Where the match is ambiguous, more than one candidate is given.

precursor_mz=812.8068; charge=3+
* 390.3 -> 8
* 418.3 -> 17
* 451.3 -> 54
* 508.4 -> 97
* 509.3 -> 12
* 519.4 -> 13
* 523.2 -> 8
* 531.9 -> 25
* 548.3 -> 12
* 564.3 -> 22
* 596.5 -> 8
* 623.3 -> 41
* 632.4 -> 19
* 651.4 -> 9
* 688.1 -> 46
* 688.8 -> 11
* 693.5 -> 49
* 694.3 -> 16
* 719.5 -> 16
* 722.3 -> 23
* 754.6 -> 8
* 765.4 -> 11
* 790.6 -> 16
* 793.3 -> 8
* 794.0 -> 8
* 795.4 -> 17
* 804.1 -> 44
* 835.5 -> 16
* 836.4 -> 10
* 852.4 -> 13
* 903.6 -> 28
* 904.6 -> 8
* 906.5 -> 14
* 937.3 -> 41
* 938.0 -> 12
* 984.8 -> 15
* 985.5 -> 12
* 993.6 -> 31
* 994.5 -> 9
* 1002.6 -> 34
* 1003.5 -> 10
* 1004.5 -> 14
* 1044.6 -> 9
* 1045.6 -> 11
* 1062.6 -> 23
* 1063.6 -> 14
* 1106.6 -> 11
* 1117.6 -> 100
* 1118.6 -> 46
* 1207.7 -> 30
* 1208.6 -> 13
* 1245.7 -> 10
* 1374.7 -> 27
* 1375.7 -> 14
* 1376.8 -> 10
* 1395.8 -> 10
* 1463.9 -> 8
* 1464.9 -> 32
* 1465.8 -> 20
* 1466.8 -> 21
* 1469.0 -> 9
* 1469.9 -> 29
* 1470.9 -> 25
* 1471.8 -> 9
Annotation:
b7	1117.6
y1	451.3
b3	693.5
b9²⁺	688.1
b7+i	1118.6
b8²⁺	623.3
b14²⁺	937.3
b9	1374.7
y7²⁺	531.9
y7	1062.6
y2	564.3
b3+i	694.3
y5-NH3	835.5
b9+i	1375.7
y7+i	1063.6
b6	1004.5
y5	852.4
y4	765.4
y7-NH3	1045.6
b8	1245.7
y5-NH3+i	836.4
y7-H2O	1044.6
y3	651.4
b11²⁺	793.3
y8²⁺	596.5
First choice: (+304.21)-M(+15.99)QIPTLLQEPLSNSLK(+304.21)
Confidence: 99%
Competing matches: none close
PTMs: a TMTpro tag on the N-terminus, oxidation on M1 and a TMTpro tag on K16 | Formula: C96[13C]14H188N22[15N]4O32S | Calculated monoisotopic mass: 2435.3955 Da | Mass error: +1.3 ppm | Backbone bonds with an ion: 10 of 15 | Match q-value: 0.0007 | Protein: Transcriptional regulator Kaiso (ZBTB33, Q86T24) | Organism: Homo sapiens

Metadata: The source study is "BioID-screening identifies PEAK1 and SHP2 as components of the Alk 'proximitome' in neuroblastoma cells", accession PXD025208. The sample material stems from Homo sapiens. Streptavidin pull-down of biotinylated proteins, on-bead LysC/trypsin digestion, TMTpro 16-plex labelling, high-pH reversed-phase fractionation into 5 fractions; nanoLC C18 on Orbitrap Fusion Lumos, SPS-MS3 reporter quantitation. Conditions of this sample: strain: neuroblastoma cell line expressing inducible ALK-BirA*; material: cells; extract: streptavidin pull-down of biotinylated proteins. Proteins were proteolysed with trypsin. Instrument: Orbitrap Fusion Lumos (fragmentation by CID). Low-resolution MS/MS; allow 0.5 m/z on fragment masses.